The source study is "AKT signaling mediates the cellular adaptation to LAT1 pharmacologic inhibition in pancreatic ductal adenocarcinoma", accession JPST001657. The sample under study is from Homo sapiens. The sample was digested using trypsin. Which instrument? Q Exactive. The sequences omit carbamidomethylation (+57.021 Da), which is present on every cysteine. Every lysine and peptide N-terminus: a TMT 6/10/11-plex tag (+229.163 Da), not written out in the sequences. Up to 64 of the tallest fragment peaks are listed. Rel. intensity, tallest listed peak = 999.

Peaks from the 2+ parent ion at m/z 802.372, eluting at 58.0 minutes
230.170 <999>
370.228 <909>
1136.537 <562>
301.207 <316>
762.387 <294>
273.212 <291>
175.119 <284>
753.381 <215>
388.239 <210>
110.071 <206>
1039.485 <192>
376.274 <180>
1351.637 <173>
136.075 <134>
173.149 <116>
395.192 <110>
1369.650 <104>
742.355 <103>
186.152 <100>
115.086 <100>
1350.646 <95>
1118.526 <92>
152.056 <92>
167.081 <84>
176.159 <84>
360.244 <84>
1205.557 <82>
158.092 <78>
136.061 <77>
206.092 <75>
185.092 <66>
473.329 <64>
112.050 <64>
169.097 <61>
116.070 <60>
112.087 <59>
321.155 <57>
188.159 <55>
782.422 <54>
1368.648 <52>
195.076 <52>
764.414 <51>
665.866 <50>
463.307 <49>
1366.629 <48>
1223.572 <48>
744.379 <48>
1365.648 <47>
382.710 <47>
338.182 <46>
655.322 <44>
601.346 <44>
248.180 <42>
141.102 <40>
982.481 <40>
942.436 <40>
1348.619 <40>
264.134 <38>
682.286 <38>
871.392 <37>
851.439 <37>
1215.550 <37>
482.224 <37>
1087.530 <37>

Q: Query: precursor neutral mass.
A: A neutral mass of 1602.729 Da follows from (m/z − 1.00728) × 2.

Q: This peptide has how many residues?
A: Its length is 12 residues.

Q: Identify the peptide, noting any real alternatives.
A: AS(+79.97)PPAESMSVYR
Reliability: near certain

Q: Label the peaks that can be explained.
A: 112.087 is imm R-NH3, 136.075 is imm Y, 141.102 is internal PA-CO, 158.092 is y1-NH3, 169.097 is internal PA, 175.119 is y1, 230.170 is tag ion, 273.212 is a1, 301.207 is b1, 321.155 is y2-NH3, 338.182 is y2, 370.228 is b2-H3PO4, 395.192 is internal PPAE, 482.224 is internal PPAES, 655.322 is y5, 742.355 is y6, 753.381 is p-H3PO4²⁺, 764.414 is b6-H3PO4, 851.439 is b7-H3PO4, 871.392 is y7, 942.436 is y8, 982.481 is b8-H3PO4, 1039.485 is y9, 1118.526 is y10-H2O, 1136.537 is y10, 1205.557 is y11-H3PO4

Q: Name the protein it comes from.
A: Protein TANC2 (TANC2, Q9HCD6), residues 1544 to 1555.

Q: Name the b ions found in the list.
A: b1.